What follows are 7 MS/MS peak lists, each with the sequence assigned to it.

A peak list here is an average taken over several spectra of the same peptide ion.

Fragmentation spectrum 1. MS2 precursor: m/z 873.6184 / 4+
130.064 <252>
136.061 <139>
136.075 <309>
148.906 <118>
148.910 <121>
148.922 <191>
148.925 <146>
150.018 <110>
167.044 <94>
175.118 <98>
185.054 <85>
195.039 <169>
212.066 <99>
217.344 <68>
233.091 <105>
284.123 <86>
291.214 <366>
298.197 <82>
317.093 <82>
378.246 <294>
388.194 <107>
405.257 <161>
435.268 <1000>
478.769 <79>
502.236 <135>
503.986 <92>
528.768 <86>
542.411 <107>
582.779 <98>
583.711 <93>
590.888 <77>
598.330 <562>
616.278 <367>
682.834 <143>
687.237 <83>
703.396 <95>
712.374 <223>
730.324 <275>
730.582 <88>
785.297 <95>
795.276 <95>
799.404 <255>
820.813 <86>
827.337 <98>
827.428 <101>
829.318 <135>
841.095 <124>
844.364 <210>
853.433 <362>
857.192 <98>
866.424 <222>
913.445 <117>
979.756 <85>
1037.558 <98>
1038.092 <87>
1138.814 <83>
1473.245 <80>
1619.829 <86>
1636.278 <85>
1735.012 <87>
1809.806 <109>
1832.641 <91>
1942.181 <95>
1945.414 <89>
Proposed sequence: [iTRAQ4plex]-ENNNNNNDSTNNNSVYDYNM[Oxidation]SNSNYGSK[iTRAQ4plex] [90%]
Mods: an iTRAQ 4-plex tag on the N-terminus, oxidation on M20 and an iTRAQ 4-plex tag on K28
Chemical formula: C133[13C]6H207N43[15N]2O59S
Peak labels:
130.064 <252> (?)
136.061 <139> (?)
136.075 <309> (imm. Y)
148.906 <118> (?)
148.910 <121> (?)
148.922 <191> (?)
148.925 <146> (?)
150.018 <110> (?)
167.044 <94> (?)
175.118 <98> (?)
185.054 <85> (?)
195.039 <169> (?)
212.066 <99> (?)
217.344 <68> (?)
233.091 <105> (?)
284.123 <86> (?)
291.214 <366> (y(1))
298.197 <82> (?)
317.093 <82> (?)
378.246 <294> (y(2))
388.194 <107> (b(2))
405.257 <161> (?)
435.268 <1000> (y(3))
478.769 <79> (?)
502.236 <135> (b(3))
503.986 <92> (?)
528.768 <86> (?)
542.411 <107> (?)
582.779 <98> (?)
583.711 <93> (?)
590.888 <77> (?)
598.330 <562> (y(4))
616.278 <367> (b(4))
682.834 <143> (?)
687.237 <83> (?)
703.396 <95> (?)
712.374 <223> (y(5))
730.324 <275> (b(5))
730.582 <88> (?)
785.297 <95> (?)
795.276 <95> (?)
799.404 <255> (y(6))
820.813 <86> (?)
827.337 <98> (b(6)-17)
827.428 <101> (?)
829.318 <135> (?)
841.095 <124> (?)
844.364 <210> (b(6))
853.433 <362> (?)
857.192 <98> (?)
866.424 <222> (?)
913.445 <117> (y(7))
979.756 <85> (?)
1037.558 <98> (?)
1038.092 <87> (?)
1138.814 <83> (?)
1473.245 <80> (?)
1619.829 <86> (?)
1636.278 <85> (?)
1735.012 <87> (?)
1809.806 <109> (?)
1832.641 <91> (?)
1942.181 <95> (?)
1945.414 <89> (?)

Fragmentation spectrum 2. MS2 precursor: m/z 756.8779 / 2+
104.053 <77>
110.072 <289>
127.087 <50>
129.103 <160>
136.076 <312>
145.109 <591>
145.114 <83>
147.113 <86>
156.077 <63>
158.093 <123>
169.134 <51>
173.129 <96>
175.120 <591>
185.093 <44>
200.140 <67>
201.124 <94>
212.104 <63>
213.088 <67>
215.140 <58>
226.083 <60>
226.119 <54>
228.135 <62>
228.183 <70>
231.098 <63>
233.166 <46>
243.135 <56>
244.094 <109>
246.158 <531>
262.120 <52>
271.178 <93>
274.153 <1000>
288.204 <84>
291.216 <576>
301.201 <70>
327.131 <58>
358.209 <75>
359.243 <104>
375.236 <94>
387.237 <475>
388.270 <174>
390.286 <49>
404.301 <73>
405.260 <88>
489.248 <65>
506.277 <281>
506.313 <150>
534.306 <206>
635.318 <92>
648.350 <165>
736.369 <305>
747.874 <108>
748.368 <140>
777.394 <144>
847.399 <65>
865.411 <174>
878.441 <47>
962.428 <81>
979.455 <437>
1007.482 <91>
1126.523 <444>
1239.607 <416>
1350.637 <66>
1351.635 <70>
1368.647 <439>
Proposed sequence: [iTRAQ4plex]-ELFNETEMSLR [99%]
Mods: an iTRAQ 4-plex tag on the N-terminus
Chemical formula: C62[13C]3H105N16[15N]O22S
Peak labels:
104.053 <77> (imm. M)
110.072 <289> (?)
127.087 <50> (?)
129.103 <160> (?)
136.076 <312> (?)
145.109 <591> (intact tag)
145.114 <83> (?)
147.113 <86> (?)
156.077 <63> (?)
158.093 <123> (y(1)-17)
169.134 <51> (?)
173.129 <96> (internal-SL-28)
175.120 <591> (y(1))
185.093 <44> (?)
200.140 <67> (?)
201.124 <94> (internal-SL)
212.104 <63> (?)
213.088 <67> (internal-ET-18)
215.140 <58> (?)
226.083 <60> (internal-NE-18)
226.119 <54> (?)
228.135 <62> (?)
228.183 <70> (?)
231.098 <63> (internal-ET)
233.166 <46> (?)
243.135 <56> (?)
244.094 <109> (internal-NE)
246.158 <531> (a(1))
262.120 <52> (internal-FN)
271.178 <93> (y(2)-17)
274.153 <1000> (b(1))
288.204 <84> (y(2))
291.216 <576> (?)
301.201 <70> (?)
327.131 <58> (?)
358.209 <75> (y(3)-17)
359.243 <104> (a(2))
375.236 <94> (y(3))
387.237 <475> (b(2))
388.270 <174> (?)
390.286 <49> (?)
404.301 <73> (?)
405.260 <88> (?)
489.248 <65> (y(4)-17)
506.277 <281> (y(4))
506.313 <150> (a(3))
534.306 <206> (b(3))
635.318 <92> (y(5))
648.350 <165> (b(4))
736.369 <305> (y(6))
747.874 <108> (parent-18^2)
748.368 <140> (parent-17^2)
777.394 <144> (b(5))
847.399 <65> (y(7)-18)
865.411 <174> (y(7))
878.441 <47> (b(6))
962.428 <81> (y(8)-17)
979.455 <437> (y(8))
1007.482 <91> (b(7))
1126.523 <444> (y(9))
1239.607 <416> (y(10))
1350.637 <66> (?)
1351.635 <70> (?)
1368.647 <439> (?)

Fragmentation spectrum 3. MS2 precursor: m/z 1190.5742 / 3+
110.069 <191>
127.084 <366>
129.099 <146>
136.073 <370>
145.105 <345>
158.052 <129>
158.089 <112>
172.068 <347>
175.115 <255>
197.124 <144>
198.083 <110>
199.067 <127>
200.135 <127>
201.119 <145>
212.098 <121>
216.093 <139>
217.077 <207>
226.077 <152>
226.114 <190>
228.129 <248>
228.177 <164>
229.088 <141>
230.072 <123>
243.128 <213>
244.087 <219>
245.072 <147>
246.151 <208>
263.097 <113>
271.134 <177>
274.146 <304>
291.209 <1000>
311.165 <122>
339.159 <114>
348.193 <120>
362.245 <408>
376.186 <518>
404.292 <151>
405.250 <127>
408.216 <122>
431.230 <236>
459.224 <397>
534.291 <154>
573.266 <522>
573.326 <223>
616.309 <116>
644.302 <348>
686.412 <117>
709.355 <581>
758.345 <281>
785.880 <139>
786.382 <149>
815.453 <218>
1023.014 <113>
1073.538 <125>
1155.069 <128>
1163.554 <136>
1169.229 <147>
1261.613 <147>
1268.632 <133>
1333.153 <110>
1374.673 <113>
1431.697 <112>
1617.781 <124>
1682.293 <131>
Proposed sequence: [iTRAQ4plex]-EGQNANM[Oxidation]ENLYTALQSIDRGEIVNMLEGSGR [90%]
Mods: an iTRAQ 4-plex tag on the N-terminus and oxidation on M7
Chemical formula: C144[13C]3H241N44[15N]O54S2
Peak labels:
110.069 <191> (?)
127.084 <366> (?)
129.099 <146> (?)
136.073 <370> (imm. Y)
145.105 <345> (intact tag)
158.052 <129> (?)
158.089 <112> (y(1)-17)
172.068 <347> (?)
175.115 <255> (y(1))
197.124 <144> (?)
198.083 <110> (?)
199.067 <127> (?)
200.135 <127> (?)
201.119 <145> (?)
212.098 <121> (?)
216.093 <139> (?)
217.077 <207> (?)
226.077 <152> (?)
226.114 <190> (?)
228.129 <248> (?)
228.177 <164> (?)
229.088 <141> (?)
230.072 <123> (?)
243.128 <213> (?)
244.087 <219> (?)
245.072 <147> (?)
246.151 <208> (a(1))
263.097 <113> (?)
271.134 <177> (?)
274.146 <304> (b(1))
291.209 <1000> (?)
311.165 <122> (?)
339.159 <114> (?)
348.193 <120> (?)
362.245 <408> (?)
376.186 <518> (y(4))
404.292 <151> (?)
405.250 <127> (?)
408.216 <122> (?)
431.230 <236> (a(3))
459.224 <397> (b(3))
534.291 <154> (?)
573.266 <522> (b(4))
573.326 <223> (?)
616.309 <116> (a(5))
644.302 <348> (b(5))
686.412 <117> (?)
709.355 <581> (y(13)^2)
758.345 <281> (b(6))
785.880 <139> (?)
786.382 <149> (?)
815.453 <218> (?)
1023.014 <113> (y(19)^2)
1073.538 <125> (y(20)^2)
1155.069 <128> (?)
1163.554 <136> (?)
1169.229 <147> (parent-64^3)
1261.613 <147> (y(12))
1268.632 <133> (y(23)^2)
1333.153 <110> (y(24)^2)
1374.673 <113> (?)
1431.697 <112> (?)
1617.781 <124> (?)
1682.293 <131> (?)

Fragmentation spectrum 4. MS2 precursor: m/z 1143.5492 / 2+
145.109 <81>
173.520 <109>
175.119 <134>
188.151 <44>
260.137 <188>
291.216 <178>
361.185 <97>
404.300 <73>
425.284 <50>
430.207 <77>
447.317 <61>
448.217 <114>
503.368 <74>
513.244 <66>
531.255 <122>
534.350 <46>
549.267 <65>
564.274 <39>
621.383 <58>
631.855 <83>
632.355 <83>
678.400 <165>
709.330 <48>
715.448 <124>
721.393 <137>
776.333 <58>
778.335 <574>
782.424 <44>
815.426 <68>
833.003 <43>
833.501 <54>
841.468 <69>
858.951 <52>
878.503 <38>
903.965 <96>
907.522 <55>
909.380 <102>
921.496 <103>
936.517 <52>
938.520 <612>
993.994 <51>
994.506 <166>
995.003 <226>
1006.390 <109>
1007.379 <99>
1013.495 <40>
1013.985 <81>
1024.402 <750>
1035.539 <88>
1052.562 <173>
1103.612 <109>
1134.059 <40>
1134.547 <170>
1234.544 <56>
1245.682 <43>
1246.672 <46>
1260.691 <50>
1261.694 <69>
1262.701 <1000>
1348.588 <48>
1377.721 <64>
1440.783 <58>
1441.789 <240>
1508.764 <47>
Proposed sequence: [iTRAQ4plex]-DTSTNDMDPLNPYGSSK[iTRAQ4plex]R [99%]
Mods: an iTRAQ 4-plex tag on the N-terminus and an iTRAQ 4-plex tag on K17
Chemical formula: C89[13C]6H152N26[15N]2O35S
Peak labels:
145.109 <81> (intact tag)
173.520 <109> (?)
175.119 <134> (y(1))
188.151 <44> (?)
260.137 <188> (b(1))
291.216 <178> (?)
361.185 <97> (b(2))
404.300 <73> (?)
425.284 <50> (?)
430.207 <77> (b(3)-18)
447.317 <61> (y(2))
448.217 <114> (b(3))
503.368 <74> (?)
513.244 <66> (?)
531.255 <122> (b(4)-18)
534.350 <46> (y(3))
549.267 <65> (b(4))
564.274 <39> (?)
621.383 <58> (y(4))
631.855 <83> (y(10)^2)
632.355 <83> (y(10)^2 M+1)
678.400 <165> (y(5))
709.330 <48> (?)
715.448 <124> (?)
721.393 <137> (?)
776.333 <58> (?)
778.335 <574> (b(6))
782.424 <44> (?)
815.426 <68> (?)
833.003 <43> (?)
833.501 <54> (?)
841.468 <69> (y(6))
858.951 <52> (?)
878.503 <38> (?)
903.965 <96> (?)
907.522 <55> (?)
909.380 <102> (b(7))
921.496 <103> (y(7)-17)
936.517 <52> (?)
938.520 <612> (y(7))
993.994 <51> (?)
994.506 <166> (?)
995.003 <226> (?)
1006.390 <109> (b(8)-18)
1007.379 <99> (b(8)-17)
1013.495 <40> (?)
1013.985 <81> (y(17)^2)
1024.402 <750> (b(8))
1035.539 <88> (y(8)-17)
1052.562 <173> (y(8))
1103.612 <109> (?)
1134.059 <40> (?)
1134.547 <170> (parent-18^2)
1234.544 <56> (b(10))
1245.682 <43> (y(10)-17)
1246.672 <46> (y(10)-17 M+1)
1260.691 <50> (?)
1261.694 <69> (?)
1262.701 <1000> (y(10))
1348.588 <48> (b(11))
1377.721 <64> (y(11))
1440.783 <58> (?)
1441.789 <240> (?)
1508.764 <47> (y(12))

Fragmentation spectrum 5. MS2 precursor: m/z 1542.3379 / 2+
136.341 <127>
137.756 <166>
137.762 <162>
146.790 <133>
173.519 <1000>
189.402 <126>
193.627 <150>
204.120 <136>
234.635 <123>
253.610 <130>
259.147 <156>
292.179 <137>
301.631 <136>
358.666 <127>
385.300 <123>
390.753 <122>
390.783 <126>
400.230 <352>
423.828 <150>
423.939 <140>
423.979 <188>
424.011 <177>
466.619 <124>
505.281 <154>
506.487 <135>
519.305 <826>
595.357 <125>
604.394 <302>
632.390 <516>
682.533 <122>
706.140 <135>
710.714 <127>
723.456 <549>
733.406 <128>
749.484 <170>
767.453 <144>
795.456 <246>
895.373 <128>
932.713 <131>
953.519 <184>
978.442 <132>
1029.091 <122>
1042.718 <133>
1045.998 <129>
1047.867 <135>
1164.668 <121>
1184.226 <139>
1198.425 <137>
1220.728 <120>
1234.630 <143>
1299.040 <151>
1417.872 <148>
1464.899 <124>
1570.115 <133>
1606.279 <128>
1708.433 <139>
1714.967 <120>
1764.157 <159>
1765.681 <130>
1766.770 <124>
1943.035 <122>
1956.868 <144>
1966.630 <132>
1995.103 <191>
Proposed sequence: [iTRAQ4plex]-FLNLYGTPDNIDIWIGAIAEPLLPGAR [90%]
Mods: an iTRAQ 4-plex tag on the N-terminus
Chemical formula: C142[13C]3H223N34[15N]O39
Peak labels:
136.341 <127> (?)
137.756 <166> (?)
137.762 <162> (?)
146.790 <133> (?)
173.519 <1000> (?)
189.402 <126> (?)
193.627 <150> (?)
204.120 <136> (?)
234.635 <123> (?)
253.610 <130> (?)
259.147 <156> (?)
292.179 <137> (b(1))
301.631 <136> (?)
358.666 <127> (?)
385.300 <123> (?)
390.753 <122> (?)
390.783 <126> (?)
400.230 <352> (y(4))
423.828 <150> (?)
423.939 <140> (?)
423.979 <188> (?)
424.011 <177> (?)
466.619 <124> (?)
505.281 <154> (?)
506.487 <135> (?)
519.305 <826> (b(3))
595.357 <125> (?)
604.394 <302> (a(4))
632.390 <516> (b(4))
682.533 <122> (?)
706.140 <135> (?)
710.714 <127> (?)
723.456 <549> (y(7))
733.406 <128> (?)
749.484 <170> (?)
767.453 <144> (a(5))
795.456 <246> (b(5))
895.373 <128> (?)
932.713 <131> (?)
953.519 <184> (b(7))
978.442 <132> (?)
1029.091 <122> (?)
1042.718 <133> (?)
1045.998 <129> (?)
1047.867 <135> (?)
1164.668 <121> (y(12))
1184.226 <139> (?)
1198.425 <137> (?)
1220.728 <120> (?)
1234.630 <143> (?)
1299.040 <151> (?)
1417.872 <148> (?)
1464.899 <124> (?)
1570.115 <133> (?)
1606.279 <128> (?)
1708.433 <139> (?)
1714.967 <120> (?)
1764.157 <159> (?)
1765.681 <130> (?)
1766.770 <124> (?)
1943.035 <122> (?)
1956.868 <144> (?)
1966.630 <132> (?)
1995.103 <191> (?)

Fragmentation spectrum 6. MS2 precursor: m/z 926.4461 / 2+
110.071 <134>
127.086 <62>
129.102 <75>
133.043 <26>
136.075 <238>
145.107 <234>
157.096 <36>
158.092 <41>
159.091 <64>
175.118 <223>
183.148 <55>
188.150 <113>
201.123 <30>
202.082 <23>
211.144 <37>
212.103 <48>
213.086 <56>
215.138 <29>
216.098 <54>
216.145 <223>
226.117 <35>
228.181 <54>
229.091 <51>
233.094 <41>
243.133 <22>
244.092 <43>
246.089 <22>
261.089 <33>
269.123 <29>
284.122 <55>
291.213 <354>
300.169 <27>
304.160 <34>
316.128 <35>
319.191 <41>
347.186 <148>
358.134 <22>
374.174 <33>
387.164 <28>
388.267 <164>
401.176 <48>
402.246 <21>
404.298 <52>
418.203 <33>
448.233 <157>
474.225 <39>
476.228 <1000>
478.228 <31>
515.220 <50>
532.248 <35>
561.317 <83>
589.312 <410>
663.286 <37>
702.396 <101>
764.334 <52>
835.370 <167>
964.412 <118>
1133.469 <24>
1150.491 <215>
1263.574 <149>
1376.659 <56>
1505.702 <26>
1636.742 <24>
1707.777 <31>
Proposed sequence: [iTRAQ4plex]-AMEIIWEATMNNER [99%]
Mods: an iTRAQ 4-plex tag on the N-terminus
Chemical formula: C76[13C]3H126N21[15N]O25S2
Peak labels:
110.071 <134> (?)
127.086 <62> (?)
129.102 <75> (?)
133.043 <26> (?)
136.075 <238> (?)
145.107 <234> (intact tag)
157.096 <36> (?)
158.092 <41> (y(1)-17)
159.091 <64> (imm. W)
175.118 <223> (y(1))
183.148 <55> (?)
188.150 <113> (a(1))
201.123 <30> (?)
202.082 <23> (?)
211.144 <37> (?)
212.103 <48> (?)
213.086 <56> (?)
215.138 <29> (internal-EI-28)
216.098 <54> (internal-NE-28)
216.145 <223> (b(1))
226.117 <35> (?)
228.181 <54> (?)
229.091 <51> (internal-NN)
233.094 <41> (internal-TM)
243.133 <22> (internal-EI)
244.092 <43> (internal-NE)
246.089 <22> (internal-MN)
261.089 <33> (internal-ME)
269.123 <29> (?)
284.122 <55> (?)
291.213 <354> (?)
300.169 <27> (internal-IW)
304.160 <34> (y(2))
316.128 <35> (internal-WE)
319.191 <41> (a(2))
347.186 <148> (b(2))
358.134 <22> (internal-NNE)
374.174 <33> (internal-MEI)
387.164 <28> (internal-WEA)
388.267 <164> (?)
401.176 <48> (y(3)-17)
402.246 <21> (?)
404.298 <52> (?)
418.203 <33> (y(3))
448.233 <157> (a(3))
474.225 <39> (?)
476.228 <1000> (b(3))
478.228 <31> (?)
515.220 <50> (y(4)-17)
532.248 <35> (y(4))
561.317 <83> (a(4))
589.312 <410> (b(4))
663.286 <37> (y(5))
702.396 <101> (b(5))
764.334 <52> (y(6))
835.370 <167> (y(7))
964.412 <118> (y(8))
1133.469 <24> (y(9)-17)
1150.491 <215> (y(9))
1263.574 <149> (y(10))
1376.659 <56> (y(11))
1505.702 <26> (y(12))
1636.742 <24> (y(13))
1707.777 <31> (?)

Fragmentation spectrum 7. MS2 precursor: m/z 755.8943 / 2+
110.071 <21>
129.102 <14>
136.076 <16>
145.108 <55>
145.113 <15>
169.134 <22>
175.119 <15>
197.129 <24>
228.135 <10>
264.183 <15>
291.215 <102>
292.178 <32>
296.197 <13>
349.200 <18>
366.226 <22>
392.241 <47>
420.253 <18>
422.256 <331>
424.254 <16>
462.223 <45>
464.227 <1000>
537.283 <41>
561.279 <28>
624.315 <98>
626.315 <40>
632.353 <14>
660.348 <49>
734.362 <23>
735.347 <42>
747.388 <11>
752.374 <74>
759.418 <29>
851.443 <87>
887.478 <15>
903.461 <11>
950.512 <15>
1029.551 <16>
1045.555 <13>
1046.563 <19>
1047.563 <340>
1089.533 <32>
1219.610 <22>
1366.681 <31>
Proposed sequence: [iTRAQ4plex]-FGDPVVQSDMK[iTRAQ4plex] [99%]
Mods: an iTRAQ 4-plex tag on the N-terminus and an iTRAQ 4-plex tag on K11
Chemical formula: C61[13C]6H107N15[15N]2O20S
Peak labels:
110.071 <21> (?)
129.102 <14> (?)
136.076 <16> (?)
145.108 <55> (intact tag)
145.113 <15> (?)
169.134 <22> (internal-PV-28)
175.119 <15> (?)
197.129 <24> (internal-PV)
228.135 <10> (internal-VQ)
264.183 <15> (a(1))
291.215 <102> (y(1))
292.178 <32> (b(1))
296.197 <13> (internal-PVV)
349.200 <18> (b(2))
366.226 <22> (?)
392.241 <47> (?)
420.253 <18> (?)
422.256 <331> (y(2))
424.254 <16> (internal-PVVQ)
462.223 <45> (?)
464.227 <1000> (b(3))
537.283 <41> (y(3))
561.279 <28> (b(4))
624.315 <98> (y(4))
626.315 <40> (internal-PVVQSD)
632.353 <14> (a(5))
660.348 <49> (b(5))
734.362 <23> (y(5)-18)
735.347 <42> (y(5)-17)
747.388 <11> (parent-17^2)
752.374 <74> (y(5))
759.418 <29> (b(6))
851.443 <87> (y(6))
887.478 <15> (b(7))
903.461 <11> (?)
950.512 <15> (y(7))
1029.551 <16> (y(8)-18)
1045.555 <13> (?)
1046.563 <19> (?)
1047.563 <340> (y(8))
1089.533 <32> (b(9))
1219.610 <22> (y(10))
1366.681 <31> (?)

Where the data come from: Source organism: Plasmodium falciparum. For these spectra the fragmentation method was HCD.